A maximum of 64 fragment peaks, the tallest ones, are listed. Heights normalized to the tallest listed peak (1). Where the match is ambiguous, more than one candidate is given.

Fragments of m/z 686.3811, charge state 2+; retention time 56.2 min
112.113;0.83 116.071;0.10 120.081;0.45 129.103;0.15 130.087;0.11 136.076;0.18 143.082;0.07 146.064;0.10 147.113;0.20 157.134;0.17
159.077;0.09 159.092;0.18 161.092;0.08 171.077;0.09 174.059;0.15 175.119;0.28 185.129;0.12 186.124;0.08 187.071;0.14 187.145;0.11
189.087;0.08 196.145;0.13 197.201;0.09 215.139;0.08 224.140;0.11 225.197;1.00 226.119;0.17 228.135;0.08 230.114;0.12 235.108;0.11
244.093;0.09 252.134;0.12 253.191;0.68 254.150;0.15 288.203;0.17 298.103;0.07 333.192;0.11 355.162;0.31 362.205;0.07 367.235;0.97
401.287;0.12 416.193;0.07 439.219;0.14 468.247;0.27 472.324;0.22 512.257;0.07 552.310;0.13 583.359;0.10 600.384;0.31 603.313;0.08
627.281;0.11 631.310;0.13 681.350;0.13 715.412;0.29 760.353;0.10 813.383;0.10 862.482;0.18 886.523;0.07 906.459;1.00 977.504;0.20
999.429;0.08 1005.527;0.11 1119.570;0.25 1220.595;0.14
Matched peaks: 147.113: y1, 439.219: y3, 552.310: y4, 681.350: y5, 906.459: y7, 1005.527: y8, 1119.570: y9, 253.191: b2, 367.235: b3, 129.103: y1-H2O, 130.087: y1-NH3, 112.113: a1, 225.197: a2, 226.119: int PQ, 228.135: int LN, 355.162: int PQE, 468.247: int PQEL, 631.310: int PQELY, 760.353: int PQELYE, 136.076: imm(Y)
Potential peptides:
- (+26.02)-ILNVPQELYEK - high, 85%
- something else - very low, 15%
Mods: an acetaldehyde adduct on the N-terminus
Calculated mass: 1370.7446 Da
Error: +2.2 ppm
Intensity explained: 54%
Bonds covered: 7 of 10
Organism: Homo sapiens

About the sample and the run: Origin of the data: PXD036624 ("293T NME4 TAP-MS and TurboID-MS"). The sample comes from Homo sapiens. The sample was digested using trypsin. Data were collected with HCD fragmentation on Q Exactive HF.